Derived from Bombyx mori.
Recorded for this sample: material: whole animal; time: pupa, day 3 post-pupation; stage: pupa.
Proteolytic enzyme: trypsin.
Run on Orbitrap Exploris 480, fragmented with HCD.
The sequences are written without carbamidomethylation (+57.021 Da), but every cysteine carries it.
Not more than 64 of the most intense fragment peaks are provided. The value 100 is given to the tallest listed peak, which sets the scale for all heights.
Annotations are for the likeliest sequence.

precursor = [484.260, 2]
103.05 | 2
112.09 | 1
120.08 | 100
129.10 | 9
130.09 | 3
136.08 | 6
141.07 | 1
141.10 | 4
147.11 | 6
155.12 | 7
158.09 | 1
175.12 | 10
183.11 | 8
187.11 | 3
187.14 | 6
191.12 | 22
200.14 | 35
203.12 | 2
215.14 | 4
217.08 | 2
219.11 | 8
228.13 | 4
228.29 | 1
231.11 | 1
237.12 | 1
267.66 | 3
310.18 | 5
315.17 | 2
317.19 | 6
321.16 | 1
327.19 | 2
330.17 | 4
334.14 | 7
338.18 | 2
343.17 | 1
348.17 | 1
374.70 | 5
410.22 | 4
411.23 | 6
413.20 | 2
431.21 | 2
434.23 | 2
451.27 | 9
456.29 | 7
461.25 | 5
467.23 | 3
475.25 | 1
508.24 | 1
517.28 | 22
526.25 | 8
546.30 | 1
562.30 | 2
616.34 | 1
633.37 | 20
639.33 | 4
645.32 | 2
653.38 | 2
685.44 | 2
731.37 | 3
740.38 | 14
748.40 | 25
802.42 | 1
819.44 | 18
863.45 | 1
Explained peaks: [(200.14, "a(2)"), (740.38, "y(6)"), (129.10, "y(1)-18"), (526.25, "y(4)"), (411.23, "y(3)"), (136.08, "imm(Y)"), (147.11, "y(1)"), (310.18, "y(2)"), (639.33, "y(5)"), (228.13, "b(2)"), (330.17, "internal TID"), (130.09, "y(1)-17"), (431.21, "internal TIDT"), (508.24, "y(4)-18"), (475.25, "prec-18^2")]
Putative peptide: NITIDTYK
Reliability: 0.99
Modifications: none | Matched intensity: 24%